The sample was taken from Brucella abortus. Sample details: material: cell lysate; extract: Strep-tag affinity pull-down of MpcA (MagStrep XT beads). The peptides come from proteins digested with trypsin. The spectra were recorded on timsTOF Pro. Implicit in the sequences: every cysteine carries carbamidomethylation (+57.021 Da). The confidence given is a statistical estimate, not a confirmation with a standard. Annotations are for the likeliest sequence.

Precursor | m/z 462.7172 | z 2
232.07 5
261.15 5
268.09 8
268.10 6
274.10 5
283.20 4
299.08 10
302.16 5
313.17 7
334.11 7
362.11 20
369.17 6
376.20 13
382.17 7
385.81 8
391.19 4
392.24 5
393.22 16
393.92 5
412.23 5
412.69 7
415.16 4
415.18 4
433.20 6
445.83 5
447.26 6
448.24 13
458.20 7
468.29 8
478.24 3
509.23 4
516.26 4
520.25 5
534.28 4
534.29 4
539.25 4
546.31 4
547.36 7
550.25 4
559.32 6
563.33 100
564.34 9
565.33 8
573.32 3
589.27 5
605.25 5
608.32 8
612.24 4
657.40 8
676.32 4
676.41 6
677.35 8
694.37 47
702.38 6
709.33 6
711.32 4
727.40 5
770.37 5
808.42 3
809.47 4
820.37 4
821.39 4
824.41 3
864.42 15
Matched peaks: 302.16: int. MVA | 334.11: a(3) | 376.20: y(3)-NH3 | 393.22: y(3) | 546.31: y(5)-NH3 | 563.33: y(5) | 677.35: y(6)-NH3 | 694.37: y(6)
Match: DDMVAFAR
Reliability: 90%
Precursor error: +3.0 ppm; Share of listed intensity explained: 37%; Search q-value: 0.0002; Measured neutral mass: 923.420 Da